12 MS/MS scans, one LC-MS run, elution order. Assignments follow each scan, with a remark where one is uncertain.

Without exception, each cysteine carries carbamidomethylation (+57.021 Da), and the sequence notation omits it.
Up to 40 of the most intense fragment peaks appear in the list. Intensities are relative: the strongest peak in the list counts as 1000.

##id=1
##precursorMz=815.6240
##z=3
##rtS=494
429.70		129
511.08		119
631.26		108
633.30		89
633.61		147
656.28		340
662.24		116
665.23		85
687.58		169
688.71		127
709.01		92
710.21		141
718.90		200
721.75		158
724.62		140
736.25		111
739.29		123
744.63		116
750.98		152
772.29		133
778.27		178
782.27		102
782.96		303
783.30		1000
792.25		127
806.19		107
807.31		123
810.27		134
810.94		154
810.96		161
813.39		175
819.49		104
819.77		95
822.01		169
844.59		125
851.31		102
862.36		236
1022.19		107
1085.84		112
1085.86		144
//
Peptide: DCKEEENKS[Phospho]S[Phospho]SEGGDAGNDTR
Match confidence: long shot
Next best: DCKEEENKSS[Phospho]S[Phospho]EGGDAGNDTR - long shot; DCKEEENKS[Phospho]SS[Phospho]EGGDAGNDTR - long shot
The peaks do not settle the modification site.
Peak labels under the best match: y(6) 633.30; b(5) 662.24; precursor-H3PO4 3+ 782.96; b(12) 2+ 792.25; y(9) 862.36

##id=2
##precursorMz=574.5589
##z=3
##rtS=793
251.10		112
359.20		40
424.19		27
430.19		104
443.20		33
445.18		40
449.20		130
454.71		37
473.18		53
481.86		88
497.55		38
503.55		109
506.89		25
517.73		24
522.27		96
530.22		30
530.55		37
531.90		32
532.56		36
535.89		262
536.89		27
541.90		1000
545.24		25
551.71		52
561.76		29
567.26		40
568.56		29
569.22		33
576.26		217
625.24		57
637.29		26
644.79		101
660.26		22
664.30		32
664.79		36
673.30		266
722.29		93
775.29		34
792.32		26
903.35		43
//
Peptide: DYGHS[Phospho]SSRDDYPSR
Match confidence: toss-up
Next best: DYGHSS[Phospho]SRDDYPSR - long shot; DYGHSSS[Phospho]RDDYPSR - long shot
The peaks do not settle the modification site.
Peak labels under the best match: a(2) 251.10; y(3) 359.20; a(4) 445.18; y(7) 2+ 454.71; b(4) 473.18; y(12) 3+ 481.86; y(4) 522.27; precursor-H3PO4 3+ 541.90; b(10)-H3PO4 2+ 551.71; precursor-H2O 3+ 568.56; y(10)-H3PO4 2+ 576.26; y(10) 2+ 625.24; y(5) 637.29; y(11)-H3PO4 2+ 644.79; y(12)-H3PO4 2+ 673.30; y(12) 2+ 722.29

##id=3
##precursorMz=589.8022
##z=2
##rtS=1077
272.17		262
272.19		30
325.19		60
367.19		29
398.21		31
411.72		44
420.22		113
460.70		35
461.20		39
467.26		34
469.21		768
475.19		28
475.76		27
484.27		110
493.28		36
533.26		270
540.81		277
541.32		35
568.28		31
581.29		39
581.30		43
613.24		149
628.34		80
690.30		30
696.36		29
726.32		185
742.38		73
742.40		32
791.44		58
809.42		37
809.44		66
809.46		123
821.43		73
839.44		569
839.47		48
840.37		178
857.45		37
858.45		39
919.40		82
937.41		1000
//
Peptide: IKPNLSSS[Phospho]PR
Match confidence: very likely
Next best: IKPNLSS[Phospho]SPR - long shot
The peaks do not settle the modification site.
Chemical formula: C47H84N15O18P
Precursor mass error: +3.6 ppm
Peak labels under the best match: y(2) 272.17; PNL internal 325.19; y(8)-H3PO4 2+ 420.22; y(8)-NH3 2+ 460.70; y(8) 2+ 469.21; y(9)-H3PO4 2+ 484.27; y(9) 2+ 533.26; precursor-H3PO4 2+ 540.81; precursor-NH3 2+ 581.29; y(5) 613.24; y(6)-H3PO4 628.34; y(6) 726.32; y(7)-H3PO4 742.38; b(8)-H3PO4 809.46; y(8)-H3PO4 839.44; y(7) 840.37; y(8)-H2O 919.40; y(8) 937.41

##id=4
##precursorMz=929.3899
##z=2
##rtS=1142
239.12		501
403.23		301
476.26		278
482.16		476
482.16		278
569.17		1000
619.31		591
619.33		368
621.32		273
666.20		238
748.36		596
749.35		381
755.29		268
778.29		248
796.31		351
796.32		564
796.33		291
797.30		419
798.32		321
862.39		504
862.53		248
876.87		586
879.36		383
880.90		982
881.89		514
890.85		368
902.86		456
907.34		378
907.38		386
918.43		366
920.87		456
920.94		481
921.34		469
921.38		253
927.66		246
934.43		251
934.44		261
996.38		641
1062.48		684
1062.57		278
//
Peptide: THY[Phospho]SNIEANESEEVR
Match confidence: very likely
Chemical formula: C73H113N22O33P
Precursor mass error: +4.0 ppm
Peak labels: y(3) 403.23; b(4) 569.17; y(5) 619.31; b(5)-NH3 666.20; y(6) 748.36; b(6)-H2O 778.29; b(6) 796.31; y(7) 862.39; b(7)-H2O 907.34; precursor-NH3 2+ 920.87; b(8) 996.38; y(9) 1062.48

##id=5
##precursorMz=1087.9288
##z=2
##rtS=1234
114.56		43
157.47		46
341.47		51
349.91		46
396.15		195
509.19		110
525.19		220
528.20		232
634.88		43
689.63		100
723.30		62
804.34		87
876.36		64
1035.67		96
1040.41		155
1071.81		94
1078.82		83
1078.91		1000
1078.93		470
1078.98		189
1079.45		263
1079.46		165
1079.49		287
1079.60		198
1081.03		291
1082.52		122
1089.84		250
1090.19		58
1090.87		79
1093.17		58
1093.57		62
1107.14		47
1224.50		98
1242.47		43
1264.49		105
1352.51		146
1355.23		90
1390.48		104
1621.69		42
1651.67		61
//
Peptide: EHEEPTTSEMAEETY[Phospho]SPK
Match confidence: likely
Next best: EHEEPTTSEMAEETYS[Phospho]PK - long shot
The peaks do not settle the modification site.
Peak labels under the best match: b(3) 396.15; b(4) 525.19; b(6) 723.30; b(9) 1040.41; precursor-H2O 2+ 1078.93; b(11)-H2O 1224.50; b(11) 1242.47; y(10) 1264.49

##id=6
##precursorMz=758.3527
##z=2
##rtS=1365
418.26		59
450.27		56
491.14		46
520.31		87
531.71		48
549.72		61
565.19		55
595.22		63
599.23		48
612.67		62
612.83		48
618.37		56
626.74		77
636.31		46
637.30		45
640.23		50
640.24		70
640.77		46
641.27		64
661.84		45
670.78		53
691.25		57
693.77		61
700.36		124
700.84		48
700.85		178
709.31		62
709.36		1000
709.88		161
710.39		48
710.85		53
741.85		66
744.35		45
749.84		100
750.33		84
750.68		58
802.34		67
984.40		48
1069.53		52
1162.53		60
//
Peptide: KQS[Phospho]TDEEVTSLAK
Match confidence: toss-up
Next best: KQST[Phospho]DEEVTSLAK - long shot
The peaks do not settle the modification site.
Peak labels under the best match: y(4) 418.26; b(9) 2+ 549.72; y(6) 618.37; b(12)-H3PO4 2+ 636.31; b(5) 640.23; b(11)-H2O 2+ 640.77; b(11)-NH3 2+ 641.27; precursor-H3PO4 2+ 709.36; precursor-NH3 2+ 749.84

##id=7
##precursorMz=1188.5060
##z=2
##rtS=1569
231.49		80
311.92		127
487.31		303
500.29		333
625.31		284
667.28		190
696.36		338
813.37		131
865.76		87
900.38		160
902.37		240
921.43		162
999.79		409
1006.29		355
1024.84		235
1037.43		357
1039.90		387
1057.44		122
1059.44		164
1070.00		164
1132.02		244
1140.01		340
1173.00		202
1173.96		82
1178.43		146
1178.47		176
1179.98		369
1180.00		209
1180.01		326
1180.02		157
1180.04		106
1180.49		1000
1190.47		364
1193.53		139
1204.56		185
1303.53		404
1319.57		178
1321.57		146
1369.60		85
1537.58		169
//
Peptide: QQTQQVQS[Phospho]PVDSATMS[Phospho]PVER
Match confidence: toss-up
Next best: QQT[Phospho]QQVQSPVDSATMS[Phospho]PVER - long shot
The peaks do not settle the modification site.
Peak labels under the best match: y(4) 500.29; y(5) 667.28; y(9) 1057.44; precursor-NH3 2+ 1179.98; b(11) 1319.57

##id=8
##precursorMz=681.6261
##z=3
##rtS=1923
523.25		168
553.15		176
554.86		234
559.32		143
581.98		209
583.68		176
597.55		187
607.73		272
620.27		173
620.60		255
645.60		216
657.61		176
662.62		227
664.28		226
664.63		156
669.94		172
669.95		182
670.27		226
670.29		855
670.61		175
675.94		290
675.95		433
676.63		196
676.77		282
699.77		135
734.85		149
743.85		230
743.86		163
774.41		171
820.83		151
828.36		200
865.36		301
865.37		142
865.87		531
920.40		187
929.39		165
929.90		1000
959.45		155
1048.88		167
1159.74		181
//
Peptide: GQQY[Phospho]ESMDHIQAELSAR
Match confidence: very likely
Chemical formula: C81H128N25O33PS
Precursor mass error: +0.0 ppm
Peak labels: y(16) 3+ 662.62; precursor-NH3 3+ 675.95; y(13)-H2O 2+ 734.85; y(13) 2+ 743.85; y(7) 774.41; y(14) 2+ 865.36; y(14) 2+ iso1 865.87; y(15)-H2O 2+ 920.40; y(15) 2+ 929.39

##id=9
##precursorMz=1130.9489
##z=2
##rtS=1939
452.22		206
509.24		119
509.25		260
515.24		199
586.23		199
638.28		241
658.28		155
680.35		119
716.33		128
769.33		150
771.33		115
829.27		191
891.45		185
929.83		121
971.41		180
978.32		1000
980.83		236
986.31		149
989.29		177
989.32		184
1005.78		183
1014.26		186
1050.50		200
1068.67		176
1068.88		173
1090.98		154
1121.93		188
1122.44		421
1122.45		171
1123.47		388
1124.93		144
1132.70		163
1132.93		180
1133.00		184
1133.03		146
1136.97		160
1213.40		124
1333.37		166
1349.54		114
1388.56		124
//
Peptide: MGMGNNYSGGYGT[Phospho]PDGLGGYGR
Match confidence: toss-up
Next best: MGMGNNYSGGY[Phospho]GTPDGLGGYGR - long shot
The peaks do not settle the modification site.
Peak labels under the best match: y(4) 452.22; y(5) 509.25; y(9) 891.45; precursor-H2O 2+ 1121.93; precursor-NH3 2+ 1122.44; y(13) 1349.54; y(14)-H2O 1388.56

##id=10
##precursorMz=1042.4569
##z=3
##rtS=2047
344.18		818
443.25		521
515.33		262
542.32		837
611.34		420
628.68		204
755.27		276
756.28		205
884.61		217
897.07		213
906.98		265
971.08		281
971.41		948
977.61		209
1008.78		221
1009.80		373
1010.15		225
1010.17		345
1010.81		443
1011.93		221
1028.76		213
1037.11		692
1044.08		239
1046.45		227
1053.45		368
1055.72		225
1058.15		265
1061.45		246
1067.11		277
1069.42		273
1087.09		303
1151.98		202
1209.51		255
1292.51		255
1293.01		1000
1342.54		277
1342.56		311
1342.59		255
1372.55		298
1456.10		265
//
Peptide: TLEVVSPSQSVTGSAGHTPYY[Phospho]QS[Phospho]PTDEK
Match confidence: long shot
Next best: TLEVVSPSQSVTGSAGHT[Phospho]PYYQS[Phospho]PTDEK - long shot; TLEVVSPSQSVTGSAGHTPY[Phospho]YQS[Phospho]PTDEK - long shot; TLEVVS[Phospho]PSQSVTGSAGHTPYYQS[Phospho]PTDEK - long shot
The peaks do not settle the modification site.
Peak labels under the best match: b(3) 344.18; b(4) 443.25; b(5) 542.32; b(6)-H2O 611.34; y(6) 756.28; precursor-H3PO4 3+ 1009.80; y(23) 2+ 1292.51; y(25)-H3PO4 2+ 1342.59; y(26) 2+ 1456.10

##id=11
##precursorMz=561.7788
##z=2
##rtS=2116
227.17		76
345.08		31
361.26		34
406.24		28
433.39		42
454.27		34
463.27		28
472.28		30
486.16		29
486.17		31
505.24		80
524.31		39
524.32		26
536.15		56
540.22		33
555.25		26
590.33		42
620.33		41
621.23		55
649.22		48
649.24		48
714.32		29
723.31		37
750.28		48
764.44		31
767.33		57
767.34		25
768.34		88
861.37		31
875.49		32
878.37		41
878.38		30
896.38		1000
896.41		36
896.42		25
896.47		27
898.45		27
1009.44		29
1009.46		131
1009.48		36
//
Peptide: LIEY[Phospho]YLTK
Match confidence: very likely
Next best: LIEYY[Phospho]LTK - long shot
The peaks do not settle the modification site.
Chemical formula: C51H80N9O17P
Precursor mass error: +1.8 ppm
Peak labels under the best match: b(2) 227.17; IEY[Phospho] internal 486.16; y(7) 2+ 505.24; y(4) 524.31; EY[Phospho]Y internal 536.15; Y[Phospho]YLT internal 621.23; IEY[Phospho]Y internal 649.22; y(5) 767.34; y(6)-H2O 878.37; y(6) 896.38; y(7) 1009.46

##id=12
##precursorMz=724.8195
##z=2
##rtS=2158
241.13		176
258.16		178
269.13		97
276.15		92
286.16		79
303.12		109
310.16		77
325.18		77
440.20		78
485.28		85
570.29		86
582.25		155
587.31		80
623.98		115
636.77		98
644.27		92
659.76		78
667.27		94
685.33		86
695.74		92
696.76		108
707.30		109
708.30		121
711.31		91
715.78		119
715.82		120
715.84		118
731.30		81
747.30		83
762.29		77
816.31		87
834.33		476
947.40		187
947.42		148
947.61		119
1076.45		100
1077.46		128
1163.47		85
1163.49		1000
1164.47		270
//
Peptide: WVSELSY[Phospho]VEEK
Match confidence: near certain
Chemical formula: C63H94N13O24P
Precursor mass error: -1.9 ppm
Peak labels: a(2) 258.16; y(2) 276.15; b(2) 286.16; y(9) 2+ 582.25; precursor-H2O 2+ 715.82; y(5) 747.30; y(6)-H2O 816.31; y(6) 834.33; y(7) 947.42; y(8) 1076.45; y(9) 1163.49

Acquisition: Biological source: Homo sapiens. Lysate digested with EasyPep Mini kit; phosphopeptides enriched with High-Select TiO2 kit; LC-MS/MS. The sample: strain: HEK293T; material: cell lysate; extract: TiO2 phosphopeptide enrichment. Digestion: trypsin.